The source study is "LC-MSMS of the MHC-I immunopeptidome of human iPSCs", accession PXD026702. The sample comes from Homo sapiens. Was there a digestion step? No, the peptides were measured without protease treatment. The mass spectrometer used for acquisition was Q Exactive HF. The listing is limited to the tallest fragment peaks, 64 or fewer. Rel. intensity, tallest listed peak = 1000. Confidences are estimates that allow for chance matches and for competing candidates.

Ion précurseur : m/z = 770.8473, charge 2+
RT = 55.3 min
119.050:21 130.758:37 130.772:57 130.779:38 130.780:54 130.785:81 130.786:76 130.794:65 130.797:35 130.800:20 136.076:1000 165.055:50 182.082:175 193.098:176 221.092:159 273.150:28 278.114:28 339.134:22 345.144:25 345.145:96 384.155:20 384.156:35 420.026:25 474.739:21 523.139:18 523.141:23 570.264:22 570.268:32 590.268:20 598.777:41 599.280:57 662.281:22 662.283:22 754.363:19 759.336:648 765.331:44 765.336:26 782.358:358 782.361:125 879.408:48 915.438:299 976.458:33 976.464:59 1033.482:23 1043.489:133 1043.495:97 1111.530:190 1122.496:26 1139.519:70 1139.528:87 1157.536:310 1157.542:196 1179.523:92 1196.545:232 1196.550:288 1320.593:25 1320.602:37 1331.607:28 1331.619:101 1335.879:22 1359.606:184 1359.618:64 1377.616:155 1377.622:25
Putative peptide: YGYNQRPPYGYY
Reliability: almost certain
Modifications: none | Molecular formula: C74H93N17O20 | Calculated monoisotopic mass: 1539.6783 Da | Neutral mass: 1539.680 Da | Order not fixed by the main ion series: none
Fragment matches: 136.076 -> imm Y; 182.082 -> y1; 193.098 -> a2; 221.092 -> b2; 278.114 -> internal YN; 345.144 -> y2; 384.155 -> b3; 570.268 -> b9(2+); 590.268 -> b10-17(2+); 598.777 -> b10(2+); 599.280 -> b10(2+) 13C; 662.283 -> y5; 754.363 -> a6; 759.336 -> y6; 765.331 -> b6-17; 782.358 -> b6; 879.408 -> b7; 915.438 -> y7; 976.464 -> b8; 1043.495 -> y8; 1111.530 -> a9; 1122.496 -> b9-17; 1139.528 -> b9; 1157.536 -> y9; 1179.523 -> b10-17; 1196.550 -> b10; 1320.602 -> y10; 1331.619 -> a11; 1359.606 -> b11; 1377.622 -> y11